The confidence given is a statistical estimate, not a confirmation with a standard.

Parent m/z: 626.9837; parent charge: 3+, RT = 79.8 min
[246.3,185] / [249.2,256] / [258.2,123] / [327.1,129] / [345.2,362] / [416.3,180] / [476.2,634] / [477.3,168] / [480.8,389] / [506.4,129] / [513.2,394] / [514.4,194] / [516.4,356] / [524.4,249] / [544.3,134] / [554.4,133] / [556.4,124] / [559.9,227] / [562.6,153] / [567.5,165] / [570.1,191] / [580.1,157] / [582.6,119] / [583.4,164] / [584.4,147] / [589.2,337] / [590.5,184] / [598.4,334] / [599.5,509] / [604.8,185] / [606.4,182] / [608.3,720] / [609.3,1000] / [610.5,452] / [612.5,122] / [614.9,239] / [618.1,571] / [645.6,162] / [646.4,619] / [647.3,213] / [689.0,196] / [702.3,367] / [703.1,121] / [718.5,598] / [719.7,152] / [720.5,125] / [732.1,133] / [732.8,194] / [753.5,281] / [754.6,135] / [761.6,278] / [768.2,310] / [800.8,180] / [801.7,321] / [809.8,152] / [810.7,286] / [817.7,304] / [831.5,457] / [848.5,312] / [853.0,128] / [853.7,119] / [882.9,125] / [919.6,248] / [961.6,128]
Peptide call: RFDE(+57.02)ILEASDGIMVAR - weak; alternatively (+57.02)-RFDEILEASDGIMVAR - very weak
Precursor neutral mass: 1877.929 Da
Annotation under the best match: y2 246.3; y3 345.2; y4 476.2; y4 isotope 477.3; b7(2+) 480.8; b8(2+) 516.4; b9(2+) 559.9; y5 589.2; y6 646.4; y6 isotope 647.3; b12(2+) 702.3; b5 718.5; y7 761.6; b13(2+) 768.2; b14(2+) 817.7; b6 831.5; y8 848.5; b15(2+) or y15-H2O(2+) 853.0; y9 919.6

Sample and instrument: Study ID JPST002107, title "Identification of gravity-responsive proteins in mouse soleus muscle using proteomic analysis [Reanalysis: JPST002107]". Taxon: Mus musculus. The proteins underwent trypsin digestion. Note that the data were acquired on LTQ Orbitrap Elite with CID fragmentation. Expect fragment mass errors of up to 0.5 m/z.